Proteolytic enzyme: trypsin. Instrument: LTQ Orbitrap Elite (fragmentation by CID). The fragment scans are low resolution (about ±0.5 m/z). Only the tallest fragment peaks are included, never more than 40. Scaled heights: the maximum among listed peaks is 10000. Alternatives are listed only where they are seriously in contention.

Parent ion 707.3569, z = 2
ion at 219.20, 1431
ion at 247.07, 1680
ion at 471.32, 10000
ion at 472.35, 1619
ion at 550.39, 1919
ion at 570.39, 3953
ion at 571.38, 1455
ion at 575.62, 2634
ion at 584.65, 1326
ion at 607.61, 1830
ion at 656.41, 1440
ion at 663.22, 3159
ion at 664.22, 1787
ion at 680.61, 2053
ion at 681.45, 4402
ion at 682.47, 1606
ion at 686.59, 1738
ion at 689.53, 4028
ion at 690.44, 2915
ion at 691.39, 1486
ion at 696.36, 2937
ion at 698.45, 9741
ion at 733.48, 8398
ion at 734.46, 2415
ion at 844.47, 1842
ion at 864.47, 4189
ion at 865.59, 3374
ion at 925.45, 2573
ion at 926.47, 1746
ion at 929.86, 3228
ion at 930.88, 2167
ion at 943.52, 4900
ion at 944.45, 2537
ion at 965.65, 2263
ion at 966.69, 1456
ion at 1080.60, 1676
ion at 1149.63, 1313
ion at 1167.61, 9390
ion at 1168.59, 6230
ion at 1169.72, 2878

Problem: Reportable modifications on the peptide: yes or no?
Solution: No, nothing to report.

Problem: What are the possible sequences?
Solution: FVSDTMYVPVGAK
Certainty: almost certain

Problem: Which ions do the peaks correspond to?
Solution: a(2)+ = 219.20 | b(2)+ = 247.07 | y(5)+ = 471.32 | y(5)+ iso1 = 472.35 | b(5)+ = 550.39 | y(6)+ = 570.39 | y(6)+ iso1 = 571.38 | y(11)++ = 584.65 | b(6)+ = 681.45 | b(6)+ iso1 = 682.47 | p-H2O++ = 698.45 | y(7)+ = 733.48 | y(7)+ iso1 = 734.46 | b(7)+ = 844.47 | y(8)+ = 864.47 | b(8)-H2O+ = 925.45 | b(8)-H2O+ iso1 = 926.47 | b(8)+ = 943.52 | b(8)+ iso1 = 944.45 | y(9)+ = 965.65 | y(9)+ iso1 = 966.69 | y(10)+ = 1080.60 | y(11)-H2O+ = 1149.63 | y(11)+ = 1167.61 | y(11)+ iso1 = 1168.59